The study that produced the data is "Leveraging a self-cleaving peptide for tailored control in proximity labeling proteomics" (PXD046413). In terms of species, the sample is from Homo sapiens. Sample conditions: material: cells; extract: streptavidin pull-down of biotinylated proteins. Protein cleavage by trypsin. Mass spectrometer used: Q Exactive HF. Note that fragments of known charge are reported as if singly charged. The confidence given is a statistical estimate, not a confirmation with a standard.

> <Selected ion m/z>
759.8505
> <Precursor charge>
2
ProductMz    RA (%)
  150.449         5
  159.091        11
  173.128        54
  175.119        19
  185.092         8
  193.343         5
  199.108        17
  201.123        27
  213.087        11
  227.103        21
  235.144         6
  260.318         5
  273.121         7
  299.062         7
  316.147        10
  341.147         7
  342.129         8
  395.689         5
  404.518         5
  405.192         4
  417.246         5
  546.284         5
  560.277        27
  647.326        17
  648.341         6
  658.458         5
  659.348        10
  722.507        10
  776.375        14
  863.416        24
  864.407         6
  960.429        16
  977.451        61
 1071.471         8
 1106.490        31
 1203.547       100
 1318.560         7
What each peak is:
mz,ion
175.12,y1 +R
417.25,y3 +LE
546.28,y4 +E
647.33,y5 +T
776.38,y6 +E
863.42,y7 +S
977.45,y8 +N
1106.49,y9 +E
1203.55,y10 +P
1318.56,y11 +D
201.12,b2 +SL
316.15,b3 +D
960.43,y8-NH3
173.13,a2
185.09,DP-CO internal
199.11,PE-CO internal
213.09,DP internal
227.10,PE internal
341.15,PEN internal
342.13,DPE internal
Possible sequences:
1) SLDPENSETELER - 99%
Modifications: none
Theoretical neutral mass: 1517.6845 Da
Precursor mass error: +1.3 ppm
Bonds covered: 10 of 12
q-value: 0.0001
Observed mass: 1517.686 Da